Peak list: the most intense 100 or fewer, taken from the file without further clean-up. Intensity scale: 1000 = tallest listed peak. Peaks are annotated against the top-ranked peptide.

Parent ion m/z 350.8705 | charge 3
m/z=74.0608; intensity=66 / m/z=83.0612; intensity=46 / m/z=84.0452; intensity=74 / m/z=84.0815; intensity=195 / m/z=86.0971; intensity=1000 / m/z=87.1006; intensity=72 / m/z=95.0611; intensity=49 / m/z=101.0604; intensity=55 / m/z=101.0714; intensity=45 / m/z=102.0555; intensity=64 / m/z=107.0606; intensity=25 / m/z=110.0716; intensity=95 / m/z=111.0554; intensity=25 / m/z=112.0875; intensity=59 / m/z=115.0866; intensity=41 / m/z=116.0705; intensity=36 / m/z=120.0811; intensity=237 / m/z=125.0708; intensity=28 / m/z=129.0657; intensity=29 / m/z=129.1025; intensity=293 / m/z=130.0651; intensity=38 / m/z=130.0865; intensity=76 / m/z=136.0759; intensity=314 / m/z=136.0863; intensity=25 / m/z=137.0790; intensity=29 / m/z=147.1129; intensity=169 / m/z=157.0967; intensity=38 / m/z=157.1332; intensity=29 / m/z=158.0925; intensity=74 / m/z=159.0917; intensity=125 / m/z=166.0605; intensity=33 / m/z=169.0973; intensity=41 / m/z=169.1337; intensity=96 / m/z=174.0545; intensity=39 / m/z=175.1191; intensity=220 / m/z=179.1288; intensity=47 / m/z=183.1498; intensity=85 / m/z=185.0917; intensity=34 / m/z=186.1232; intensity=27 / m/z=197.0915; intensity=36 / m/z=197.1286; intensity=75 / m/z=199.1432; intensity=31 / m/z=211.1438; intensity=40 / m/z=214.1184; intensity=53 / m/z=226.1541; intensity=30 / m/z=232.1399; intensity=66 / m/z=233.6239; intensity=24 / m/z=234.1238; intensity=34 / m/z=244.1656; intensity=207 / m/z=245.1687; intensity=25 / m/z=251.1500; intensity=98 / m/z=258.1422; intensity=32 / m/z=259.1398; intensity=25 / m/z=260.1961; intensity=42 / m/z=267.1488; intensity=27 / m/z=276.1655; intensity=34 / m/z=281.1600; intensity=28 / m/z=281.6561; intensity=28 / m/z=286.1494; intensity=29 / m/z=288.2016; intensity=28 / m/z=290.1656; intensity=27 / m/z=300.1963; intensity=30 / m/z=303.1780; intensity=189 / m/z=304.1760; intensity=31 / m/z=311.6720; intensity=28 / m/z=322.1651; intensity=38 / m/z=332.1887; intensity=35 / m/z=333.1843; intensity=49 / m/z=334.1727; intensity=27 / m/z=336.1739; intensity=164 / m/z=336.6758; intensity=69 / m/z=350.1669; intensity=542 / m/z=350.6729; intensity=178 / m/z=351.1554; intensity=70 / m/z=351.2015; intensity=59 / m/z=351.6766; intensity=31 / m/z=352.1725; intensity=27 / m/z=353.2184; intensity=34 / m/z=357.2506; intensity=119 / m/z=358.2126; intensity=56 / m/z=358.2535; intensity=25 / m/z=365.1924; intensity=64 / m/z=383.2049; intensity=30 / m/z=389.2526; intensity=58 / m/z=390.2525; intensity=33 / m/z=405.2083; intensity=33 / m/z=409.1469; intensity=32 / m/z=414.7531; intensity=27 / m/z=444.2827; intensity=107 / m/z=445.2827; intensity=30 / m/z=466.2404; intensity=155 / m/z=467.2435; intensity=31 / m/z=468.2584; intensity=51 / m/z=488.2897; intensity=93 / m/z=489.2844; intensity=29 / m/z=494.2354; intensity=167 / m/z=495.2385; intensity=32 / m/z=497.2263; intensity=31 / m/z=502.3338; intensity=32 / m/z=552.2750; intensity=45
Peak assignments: [(147.1129, "y(1)"), (74.0608, "y(1)++"), (260.1961, "y(2)"), (357.2506, "y(3)"), (179.1288, "y(3)++"), (444.2827, "y(4)"), (251.1500, "b(2)"), (365.1924, "b(3)"), (494.2354, "b(4)"), (129.1025, "y(1)-H2O"), (130.0865, "y(1)-NH3"), (466.2404, "a(4)"), (84.0452, "immonium E-H2O"), (84.0815, "immonium K-NH3"), (86.0971, "immonium L/I"), (102.0555, "immonium E"), (110.0716, "immonium H"), (87.1006, "immonium L/I 13C"), (358.2535, "y(3) 13C"), (445.2827, "y(4) 13C"), (467.2435, "a(4) 13C"), (495.2385, "b(4) 13C")]
Matches:
* IHNELSPLK	firm
Mods: none
Chemical formula: C47H79N13O14
Precursor mass error: +2.6 ppm
From protein: Phosphatidylinositol 4-kinase alpha (PI4KA, P42356)
Location: 424-432
Measured neutral mass: 1049.590 Da
Stretches of unproven order: I1-H2

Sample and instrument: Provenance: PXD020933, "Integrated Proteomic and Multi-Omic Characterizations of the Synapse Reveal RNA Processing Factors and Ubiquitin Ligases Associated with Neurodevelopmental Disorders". Organisms in this study: Homo sapiens and Mus musculus. Sample details: strain: hiPSC-derived induced neurons; material: induced neurons; time: 3 weeks; extract: postsynaptic density fraction. Enzyme: trypsin. The mass spectrometer used was Q Exactive, with HCD as the fragmentation method.